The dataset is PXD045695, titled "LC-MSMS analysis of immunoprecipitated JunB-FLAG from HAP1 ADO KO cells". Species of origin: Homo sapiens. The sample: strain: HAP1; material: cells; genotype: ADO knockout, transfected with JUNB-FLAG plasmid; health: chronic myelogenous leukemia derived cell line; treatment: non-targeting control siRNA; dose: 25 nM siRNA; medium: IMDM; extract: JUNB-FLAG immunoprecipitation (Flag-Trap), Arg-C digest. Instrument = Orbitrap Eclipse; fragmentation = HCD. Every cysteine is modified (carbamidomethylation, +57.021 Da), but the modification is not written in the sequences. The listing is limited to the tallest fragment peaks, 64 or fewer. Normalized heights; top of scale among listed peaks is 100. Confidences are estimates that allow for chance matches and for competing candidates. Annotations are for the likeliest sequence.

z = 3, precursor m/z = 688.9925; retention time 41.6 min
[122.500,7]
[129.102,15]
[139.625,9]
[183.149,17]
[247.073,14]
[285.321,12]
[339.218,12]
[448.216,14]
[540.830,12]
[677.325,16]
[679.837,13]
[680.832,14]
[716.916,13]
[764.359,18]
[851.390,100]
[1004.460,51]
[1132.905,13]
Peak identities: y4 (448.216), y6 (677.325), y7 (764.359), y8 (851.390), b2 (247.073), b8 (1004.460)
Interpretation: MDSLKWDQPISSTQESGR (strong)
Mods: none | Formula: C86H137N25O32S | Theoretical neutral mass: 2063.9582 Da | Intensity explained: 61% | Bonds covered: 6 of 17 | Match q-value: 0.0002